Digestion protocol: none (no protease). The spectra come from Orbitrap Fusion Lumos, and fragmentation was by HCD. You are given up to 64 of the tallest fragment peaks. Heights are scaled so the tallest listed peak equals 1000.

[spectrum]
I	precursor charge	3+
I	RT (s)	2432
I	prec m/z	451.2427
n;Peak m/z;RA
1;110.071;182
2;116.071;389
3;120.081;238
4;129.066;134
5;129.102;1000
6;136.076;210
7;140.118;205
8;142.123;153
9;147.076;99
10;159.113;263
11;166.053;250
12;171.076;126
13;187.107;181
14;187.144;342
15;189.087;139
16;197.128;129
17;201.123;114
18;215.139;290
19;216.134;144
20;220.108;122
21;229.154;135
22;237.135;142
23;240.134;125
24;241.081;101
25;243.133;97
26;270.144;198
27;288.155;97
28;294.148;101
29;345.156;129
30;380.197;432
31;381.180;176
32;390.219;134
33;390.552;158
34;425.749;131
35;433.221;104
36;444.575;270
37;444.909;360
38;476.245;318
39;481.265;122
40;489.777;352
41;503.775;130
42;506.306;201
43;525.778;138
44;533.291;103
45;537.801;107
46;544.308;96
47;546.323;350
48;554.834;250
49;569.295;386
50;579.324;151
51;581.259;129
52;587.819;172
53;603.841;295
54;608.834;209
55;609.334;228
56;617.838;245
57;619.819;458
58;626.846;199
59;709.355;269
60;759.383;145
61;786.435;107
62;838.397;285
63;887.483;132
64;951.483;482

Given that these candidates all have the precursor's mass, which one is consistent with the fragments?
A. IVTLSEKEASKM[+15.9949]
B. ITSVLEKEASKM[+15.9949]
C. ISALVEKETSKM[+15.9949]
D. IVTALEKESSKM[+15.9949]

B, namely ITSVLEKEASKM[+15.9949]. How many b and y ions match? 7 for A, 12 for B, 5 for C and 4 for D.

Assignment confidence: high, 99%
Fragment assignments:
y8: 951.483
y11++: 619.819
y10++: 569.295
a2: 187.144
y8++: 476.245
b2: 215.139
y7: 838.397
y6: 709.355
y1: 166.053
TSV-H2O internal: 270.144
y3: 381.180
y11-CH4SO++: 587.819
y9++: 525.778
y8-CH4SO: 887.483
y5: 581.259
b2-H2O: 197.128
y2: 294.148
TSV internal: 288.155